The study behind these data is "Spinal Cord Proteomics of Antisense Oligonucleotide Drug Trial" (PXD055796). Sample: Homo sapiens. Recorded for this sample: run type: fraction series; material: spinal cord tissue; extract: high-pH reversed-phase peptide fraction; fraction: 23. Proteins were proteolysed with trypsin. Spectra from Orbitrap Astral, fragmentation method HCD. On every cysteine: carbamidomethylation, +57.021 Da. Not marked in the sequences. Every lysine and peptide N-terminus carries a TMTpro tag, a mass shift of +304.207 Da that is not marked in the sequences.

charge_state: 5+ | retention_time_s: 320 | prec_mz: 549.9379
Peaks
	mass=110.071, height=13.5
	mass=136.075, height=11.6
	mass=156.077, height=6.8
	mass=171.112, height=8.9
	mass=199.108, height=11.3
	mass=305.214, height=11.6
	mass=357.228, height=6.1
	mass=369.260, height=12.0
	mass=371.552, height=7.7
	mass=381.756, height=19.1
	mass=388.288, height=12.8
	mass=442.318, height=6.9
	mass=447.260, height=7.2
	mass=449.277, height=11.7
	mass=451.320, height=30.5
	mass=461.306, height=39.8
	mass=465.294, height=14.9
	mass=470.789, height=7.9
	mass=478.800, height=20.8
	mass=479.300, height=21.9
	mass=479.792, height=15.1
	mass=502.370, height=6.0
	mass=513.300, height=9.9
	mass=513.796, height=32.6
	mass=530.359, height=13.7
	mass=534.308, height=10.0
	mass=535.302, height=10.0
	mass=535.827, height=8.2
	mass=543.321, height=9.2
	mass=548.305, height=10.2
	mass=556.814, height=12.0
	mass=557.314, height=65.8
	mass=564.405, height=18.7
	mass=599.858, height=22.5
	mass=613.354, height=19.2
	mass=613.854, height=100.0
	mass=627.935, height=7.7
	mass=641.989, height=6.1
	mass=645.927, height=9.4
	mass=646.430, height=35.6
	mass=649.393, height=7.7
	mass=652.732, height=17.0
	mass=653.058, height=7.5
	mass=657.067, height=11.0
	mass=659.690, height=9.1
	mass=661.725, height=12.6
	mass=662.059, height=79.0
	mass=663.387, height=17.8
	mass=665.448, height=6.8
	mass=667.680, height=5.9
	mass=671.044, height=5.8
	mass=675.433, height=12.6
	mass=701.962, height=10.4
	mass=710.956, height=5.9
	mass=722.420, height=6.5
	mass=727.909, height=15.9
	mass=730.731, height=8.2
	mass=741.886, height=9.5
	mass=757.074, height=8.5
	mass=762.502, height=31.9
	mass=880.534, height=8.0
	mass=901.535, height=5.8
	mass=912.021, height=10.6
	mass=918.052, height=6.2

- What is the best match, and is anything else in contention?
  KCESIVEPKPTLK
Estimated probability: 99%

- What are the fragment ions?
  171.112: int PT-CO, 199.108: int PT, 305.214: cleaved tag, 369.260: b1²⁺, 381.756: y4²⁺, 449.277: b2²⁺, 451.320: y1, 513.796: b3²⁺, 530.359: int PK, 548.305: b4-H2O²⁺, 557.314: b4²⁺, 564.405: y2, 613.854: b5²⁺, 646.430: y6²⁺, 662.059: b9³⁺, 663.387: b6²⁺, 665.448: y3, 710.956: y7²⁺, 727.909: b7²⁺, 762.502: y4